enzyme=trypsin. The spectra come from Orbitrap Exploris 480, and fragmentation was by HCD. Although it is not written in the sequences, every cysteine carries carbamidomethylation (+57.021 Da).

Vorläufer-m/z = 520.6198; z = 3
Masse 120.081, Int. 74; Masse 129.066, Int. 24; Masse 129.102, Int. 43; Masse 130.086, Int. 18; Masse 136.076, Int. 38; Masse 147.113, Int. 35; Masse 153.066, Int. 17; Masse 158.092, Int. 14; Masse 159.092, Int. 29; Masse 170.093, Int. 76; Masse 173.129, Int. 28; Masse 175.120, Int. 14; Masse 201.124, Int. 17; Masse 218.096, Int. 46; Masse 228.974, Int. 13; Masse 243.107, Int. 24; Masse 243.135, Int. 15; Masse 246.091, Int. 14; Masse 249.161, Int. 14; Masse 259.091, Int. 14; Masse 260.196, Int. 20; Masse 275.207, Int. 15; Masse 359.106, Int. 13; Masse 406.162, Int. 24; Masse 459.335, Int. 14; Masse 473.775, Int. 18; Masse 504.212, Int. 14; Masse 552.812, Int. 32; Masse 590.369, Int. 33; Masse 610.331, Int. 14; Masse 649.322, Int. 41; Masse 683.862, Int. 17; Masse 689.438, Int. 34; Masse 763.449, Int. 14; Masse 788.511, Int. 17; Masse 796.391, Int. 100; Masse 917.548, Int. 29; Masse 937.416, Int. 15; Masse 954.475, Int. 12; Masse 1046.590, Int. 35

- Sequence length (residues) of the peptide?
  Length: 15 residues.

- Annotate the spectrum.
  y1: 147.11
y2: 275.21
y5: 590.37
y6: 689.44
y7: 788.51
y8: 917.55
y9: 1046.59
b2: 129.07
b3: 243.11
y1-H2O: 129.10
y1-NH3: 130.09

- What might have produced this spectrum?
  AGNASLEEVVMALKK (confidence 0.99)

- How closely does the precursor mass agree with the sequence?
  theoretical_mz=520.6202; error=-0.8 ppm.

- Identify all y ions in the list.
  y1, y2, y5, y6, y7, y8 and y9.

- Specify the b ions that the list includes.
  b2 and b3.

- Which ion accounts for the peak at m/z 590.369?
  At m/z 590.369: y5, corresponding to the last 5 residues (MALKK), charge 1+.